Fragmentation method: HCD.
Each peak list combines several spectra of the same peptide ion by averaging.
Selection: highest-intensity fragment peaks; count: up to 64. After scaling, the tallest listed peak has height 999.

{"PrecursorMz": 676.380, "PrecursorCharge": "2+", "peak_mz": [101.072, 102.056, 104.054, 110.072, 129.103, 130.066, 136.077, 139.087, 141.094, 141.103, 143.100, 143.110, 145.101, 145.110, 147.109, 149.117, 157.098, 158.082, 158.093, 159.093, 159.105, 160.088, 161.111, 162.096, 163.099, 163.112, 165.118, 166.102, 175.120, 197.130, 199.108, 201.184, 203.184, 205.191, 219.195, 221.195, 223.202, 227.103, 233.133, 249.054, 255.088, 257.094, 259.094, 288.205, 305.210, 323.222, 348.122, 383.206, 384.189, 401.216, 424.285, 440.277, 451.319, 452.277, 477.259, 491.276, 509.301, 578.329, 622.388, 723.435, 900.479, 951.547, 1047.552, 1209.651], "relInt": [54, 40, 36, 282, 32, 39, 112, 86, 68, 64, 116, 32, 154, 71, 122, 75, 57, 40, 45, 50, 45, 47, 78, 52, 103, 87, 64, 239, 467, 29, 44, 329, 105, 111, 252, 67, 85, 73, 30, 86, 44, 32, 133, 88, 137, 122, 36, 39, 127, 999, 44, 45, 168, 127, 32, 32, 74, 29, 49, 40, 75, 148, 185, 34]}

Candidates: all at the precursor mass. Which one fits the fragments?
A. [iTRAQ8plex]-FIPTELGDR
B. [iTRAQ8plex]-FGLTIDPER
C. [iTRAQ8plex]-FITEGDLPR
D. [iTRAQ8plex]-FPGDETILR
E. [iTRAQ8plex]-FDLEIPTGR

Choice B ([iTRAQ8plex]-FGLTIDPER). A count of matched b and y ions gives 3 for A, 8 for B, 3 for C, 4 for D and 3 for E.

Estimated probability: 99%
Assignments:
175.120  y1 +R
401.216  y3 +PE
900.479  y8
452.277  b1 +[iTRAQ8plex]-F
509.301  b2 +G
622.388  b3 +L
723.435  b4 +T
951.547  b6 +ID
158.093  y1-NH3
383.206  y3-H2O
384.189  y3-NH3
424.285  a1
102.056  Imm-E
305.210  whole tag